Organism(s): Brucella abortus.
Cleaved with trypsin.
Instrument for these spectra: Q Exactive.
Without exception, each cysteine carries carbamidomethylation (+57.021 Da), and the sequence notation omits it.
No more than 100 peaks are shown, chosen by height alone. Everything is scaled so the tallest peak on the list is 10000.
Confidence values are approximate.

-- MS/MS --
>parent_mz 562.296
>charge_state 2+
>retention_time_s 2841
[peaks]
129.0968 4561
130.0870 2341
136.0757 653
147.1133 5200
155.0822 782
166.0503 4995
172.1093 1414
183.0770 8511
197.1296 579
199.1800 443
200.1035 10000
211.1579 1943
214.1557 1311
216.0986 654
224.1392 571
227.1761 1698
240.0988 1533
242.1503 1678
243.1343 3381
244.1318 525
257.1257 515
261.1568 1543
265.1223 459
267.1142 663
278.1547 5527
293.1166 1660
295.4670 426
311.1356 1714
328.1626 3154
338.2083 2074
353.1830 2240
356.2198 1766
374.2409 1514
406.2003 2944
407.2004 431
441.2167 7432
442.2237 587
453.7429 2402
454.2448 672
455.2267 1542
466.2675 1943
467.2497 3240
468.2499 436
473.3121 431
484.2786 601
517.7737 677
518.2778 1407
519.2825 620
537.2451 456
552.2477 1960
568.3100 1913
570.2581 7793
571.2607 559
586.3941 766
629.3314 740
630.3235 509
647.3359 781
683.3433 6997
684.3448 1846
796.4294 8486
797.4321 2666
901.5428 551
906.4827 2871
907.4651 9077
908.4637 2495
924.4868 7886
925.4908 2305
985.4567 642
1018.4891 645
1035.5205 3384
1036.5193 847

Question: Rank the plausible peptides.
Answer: AQQLLEYMK
Chance of being right: 0.99

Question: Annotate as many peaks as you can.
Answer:
130.0870  y1-NH3
136.0757  imm(Y)
147.1133  y1
172.1093  a2
183.0770  b2-NH3
199.1800  LL-CO internal
200.1035  b2
214.1557  QL-CO internal
227.1761  LL internal
242.1503  QL internal
243.1343  LE internal
257.1257  QQ internal
278.1547  y2
293.1166  EY internal
311.1356  b3-NH3
328.1626  b3
338.2083  LLE-H2O internal
356.2198  LLE internal
406.2003  LEY internal
407.2004  LEY internal 13C
441.2167  y3
442.2237  y3 13C
453.7429  y7-H2O(2+)
454.2448  y7-H2O(2+) 13C
484.2786  QLLE internal
517.7737  y8-H2O(2+)
519.2825  LLEY internal
552.2477  y4-H2O
570.2581  y4
571.2607  y4 13C
683.3433  y5
684.3448  y5 13C
796.4294  y6
797.4321  y6 13C
906.4827  y7-H2O
907.4651  y7-NH3
908.4637  y7-NH3 13C
924.4868  y7
925.4908  y7 13C
1035.5205  y8-NH3
1036.5193  y8-NH3 13C

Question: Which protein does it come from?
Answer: Lipoprotein-releasing system ATP-binding protein LolD (lolD, Q57DS9), residues 127 to 135.

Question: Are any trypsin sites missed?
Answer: No.

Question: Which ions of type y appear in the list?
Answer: y1, y2, y3, y4, y5, y6 and y7.

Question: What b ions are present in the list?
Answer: b2 and b3.